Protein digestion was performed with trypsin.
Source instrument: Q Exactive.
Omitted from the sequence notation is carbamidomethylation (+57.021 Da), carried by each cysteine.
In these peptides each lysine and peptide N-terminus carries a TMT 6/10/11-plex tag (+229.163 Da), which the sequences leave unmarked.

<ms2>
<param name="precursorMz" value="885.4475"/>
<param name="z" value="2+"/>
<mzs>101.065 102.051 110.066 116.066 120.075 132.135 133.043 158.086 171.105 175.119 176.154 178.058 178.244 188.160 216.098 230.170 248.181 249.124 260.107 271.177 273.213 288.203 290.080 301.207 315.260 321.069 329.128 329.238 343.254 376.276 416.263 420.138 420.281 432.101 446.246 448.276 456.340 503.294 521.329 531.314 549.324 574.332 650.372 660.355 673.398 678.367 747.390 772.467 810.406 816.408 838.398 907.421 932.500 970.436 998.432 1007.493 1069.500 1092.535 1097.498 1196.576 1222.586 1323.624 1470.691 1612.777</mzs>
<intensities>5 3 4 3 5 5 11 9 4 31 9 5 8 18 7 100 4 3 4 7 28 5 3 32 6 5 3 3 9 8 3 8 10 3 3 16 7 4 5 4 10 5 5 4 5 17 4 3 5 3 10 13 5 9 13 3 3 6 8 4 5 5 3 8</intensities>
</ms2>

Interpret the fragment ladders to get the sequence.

Precursor m/z = 885.4475, charge = 2+, neutral mass = 1768.880 Da.

The y series goes from the C-terminus, and its starting value is water plus a proton (19.018):
y1 175.119: +156.101 = R
y2 288.203: +113.084 = L/I
y3 416.263: +128.060 = Q
y4 503.294: +87.031 = S
y5 574.332: +71.038 = A
y6 673.398: +99.066 = V
y7 772.467: +99.069 = V
y8 932.500: +160.033 = C(+57.02)
y9 1092.535: +160.035 = C(+57.02)
End of the y ladder to MH+: 677.35 = an unread stretch

Series: b; read from: N-terminus; start: a proton (1.007):
b1 301.207: +300.200 = A with the terminal +229.16
b2 448.276: +147.069 = F
b3 549.324: +101.048 = T
b4 678.367: +129.043 = E
b5 838.398: +160.031 = C(+57.02)
b6 998.432: +160.034 = C(+57.02)
b7 1097.498: +99.066 = V
b8 1196.576: +99.078 = V

Answer: the peptide is AFTECCVVASQLR, with calculated mass 1768.880 Da. The steps do not tell L from I, so the letters chosen there are not shown by the ladders.

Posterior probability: 0.99
What each peak is: imm C(cam) = 133.04 | y1+ = 175.12 | int SQ = 216.10 | tag ion = 230.17 | int FT = 249.12 | int CV = 260.11 | y2-NH3+ = 271.18 | a1+ = 273.21 | y2+ = 288.20 | int EC = 290.08 | b1+ = 301.21 | int CC = 321.07 | y3+ = 416.26 | int CCV = 420.14 | a2+ = 420.28 | b2+ = 448.28 | y4+ = 503.29 | a3+ = 521.33 | b3-H2O+ = 531.31 | b3+ = 549.32 | y5+ = 574.33 | a4+ = 650.37 | b4-H2O+ = 660.36 | y6+ = 673.40 | b4+ = 678.37 | y7+ = 772.47 | a5+ = 810.41 | b5+ = 838.40 | y8+ = 932.50 | a6+ = 970.44 | b6+ = 998.43 | a7+ = 1069.50 | y9+ = 1092.54 | b7+ = 1097.50 | b8+ = 1196.58